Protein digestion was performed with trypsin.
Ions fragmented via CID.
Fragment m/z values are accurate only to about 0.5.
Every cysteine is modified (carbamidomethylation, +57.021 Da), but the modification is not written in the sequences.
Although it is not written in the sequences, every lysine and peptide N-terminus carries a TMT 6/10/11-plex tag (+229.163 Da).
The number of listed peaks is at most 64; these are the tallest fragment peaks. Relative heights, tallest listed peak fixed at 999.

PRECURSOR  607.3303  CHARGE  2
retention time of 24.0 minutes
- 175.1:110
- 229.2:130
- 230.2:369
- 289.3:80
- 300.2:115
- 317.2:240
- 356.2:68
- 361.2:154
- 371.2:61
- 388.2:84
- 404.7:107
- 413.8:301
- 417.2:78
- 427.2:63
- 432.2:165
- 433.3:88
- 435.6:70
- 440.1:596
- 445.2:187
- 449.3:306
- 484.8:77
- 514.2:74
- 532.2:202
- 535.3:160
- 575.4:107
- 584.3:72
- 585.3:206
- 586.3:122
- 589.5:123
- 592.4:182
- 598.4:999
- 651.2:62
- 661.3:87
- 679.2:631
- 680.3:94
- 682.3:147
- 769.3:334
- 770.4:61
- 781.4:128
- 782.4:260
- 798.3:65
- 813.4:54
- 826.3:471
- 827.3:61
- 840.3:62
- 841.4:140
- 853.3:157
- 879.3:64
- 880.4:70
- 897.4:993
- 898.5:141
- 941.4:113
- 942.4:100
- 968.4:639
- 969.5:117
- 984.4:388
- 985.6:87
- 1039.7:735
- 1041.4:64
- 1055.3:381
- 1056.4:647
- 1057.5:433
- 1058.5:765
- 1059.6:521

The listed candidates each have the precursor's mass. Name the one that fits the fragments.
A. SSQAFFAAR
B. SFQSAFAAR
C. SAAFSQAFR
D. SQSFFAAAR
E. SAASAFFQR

Choose D, SQSFFAAAR. b and y ions matched to peaks: 9 for A, 9 for B, 8 for C, 14 for D and 8 for E.

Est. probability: 99%
Annotation: y1+ = 175.1; a1+ = 289.3; y3-NH3+ = 300.2; y3+ or b1+ = 317.2; y4-NH3+ = 371.2; y4+ = 388.2; a2+ = 417.2; b2-H2O+ = 427.2; b2+ = 445.2; y8++ = 449.3; b3-H2O+ = 514.2; b3+ = 532.2; y5+ = 535.3; p-H2O++ = 598.4; a4+ = 651.2; b4-H2O+ = 661.3; b4+ = 679.2; b4+ isotope = 680.3; y6+ = 682.3; y7+ = 769.3; y7+ isotope = 770.4; a5+ = 798.3; b5+ = 826.3; b5+ isotope = 827.3; y8+ = 897.4; y8+ isotope = 898.5; b7+ = 968.4; b7+ isotope = 969.5